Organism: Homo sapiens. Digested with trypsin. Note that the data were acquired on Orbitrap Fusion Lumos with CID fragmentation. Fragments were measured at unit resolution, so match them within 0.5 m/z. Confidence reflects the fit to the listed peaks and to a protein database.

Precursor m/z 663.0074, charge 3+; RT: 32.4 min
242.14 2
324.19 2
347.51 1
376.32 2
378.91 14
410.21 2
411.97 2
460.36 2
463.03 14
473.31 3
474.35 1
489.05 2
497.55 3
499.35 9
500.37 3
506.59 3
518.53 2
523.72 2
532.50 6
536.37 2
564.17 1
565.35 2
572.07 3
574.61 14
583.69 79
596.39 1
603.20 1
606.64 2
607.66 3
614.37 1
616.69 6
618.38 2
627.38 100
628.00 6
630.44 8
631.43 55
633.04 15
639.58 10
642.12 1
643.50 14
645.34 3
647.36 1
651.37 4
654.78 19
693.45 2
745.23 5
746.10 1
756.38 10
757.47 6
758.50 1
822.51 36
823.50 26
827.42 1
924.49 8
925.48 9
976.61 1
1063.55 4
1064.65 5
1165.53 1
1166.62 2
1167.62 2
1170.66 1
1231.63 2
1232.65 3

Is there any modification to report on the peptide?
Yes, this peptide has a TMT 6/10/11-plex tag on the N-terminus.

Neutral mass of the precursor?
1986.000 Da. Working: subtract the proton mass 1.00728 from the m/z, then multiply by 3.

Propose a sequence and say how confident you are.
[TMT6plex]-TPAPPEPGSPAPGEGPSGR
Chance of being right: 0.99

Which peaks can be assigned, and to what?
378.91 -> y8²⁺, 410.21 -> b2-H2O, 460.36 -> b7²⁺, 463.03 -> y10²⁺, 473.31 -> y5, 474.35 -> y5 M+1, 499.35 -> b3, 500.37 -> b3 M+1, 532.50 -> b9²⁺, 572.07 -> b10-H2O²⁺, 574.61 -> y13-H2O²⁺ or y13-NH3²⁺, 583.69 -> y13²⁺, 756.38 -> y8, 822.51 -> b6, 827.42 -> y9, 924.49 -> y10, 1063.55 -> b9, 1231.63 -> b11

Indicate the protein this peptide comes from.
TCF3 fusion partner (TFPT, P0C1Z6), residues 172 to 190.

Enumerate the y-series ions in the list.
y5, y8, y9, y10 and y13.